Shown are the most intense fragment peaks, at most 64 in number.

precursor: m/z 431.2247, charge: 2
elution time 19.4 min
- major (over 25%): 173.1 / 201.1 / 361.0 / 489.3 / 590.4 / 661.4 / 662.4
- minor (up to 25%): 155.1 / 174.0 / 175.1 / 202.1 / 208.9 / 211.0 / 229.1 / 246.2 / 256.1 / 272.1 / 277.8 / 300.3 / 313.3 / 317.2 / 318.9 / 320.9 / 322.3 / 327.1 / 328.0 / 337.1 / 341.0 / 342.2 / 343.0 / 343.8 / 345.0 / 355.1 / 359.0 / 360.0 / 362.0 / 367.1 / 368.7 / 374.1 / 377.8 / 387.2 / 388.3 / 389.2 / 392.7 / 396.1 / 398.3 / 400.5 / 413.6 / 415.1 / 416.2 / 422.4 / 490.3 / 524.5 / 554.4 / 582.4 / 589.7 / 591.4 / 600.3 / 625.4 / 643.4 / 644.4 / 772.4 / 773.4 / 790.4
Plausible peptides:
1) AEATTAAAR (prob. 0.99)
Modified residues: none
Chemical formula: C34H60N12O14
Error: -0.4 ppm
Neutral mass: 860.435 Da
Residues the ladder does not order: none
Interpreted peaks: 173.1 is a2, 175.1 is y1, 201.1 is b2, 229.1 is y2-NH3, 246.2 is y2, 272.1 is b3, 317.2 is y3, 355.1 is b4-H2O, 388.3 is y4, 389.2 is y4 13C, 489.3 is y5, 490.3 is y5 13C, 590.4 is y6, 591.4 is y6 13C, 643.4 is y7-H2O, 661.4 is y7, 662.4 is y7 13C, 772.4 is y8-H2O, 790.4 is y8

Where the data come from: Conditions of this sample: organism: enrichment culture (Acetobacterium wieringae and Comamonas sp.); material: cells; medium: H2/bicarbonate minimal medium; treatment: no isoprene; time: 10 days. Proteins were subjected to digestion with trypsin. Spectra were recorded on Orbitrap Fusion Lumos using HCD fragmentation. Fragment tolerance: 0.5 m/z.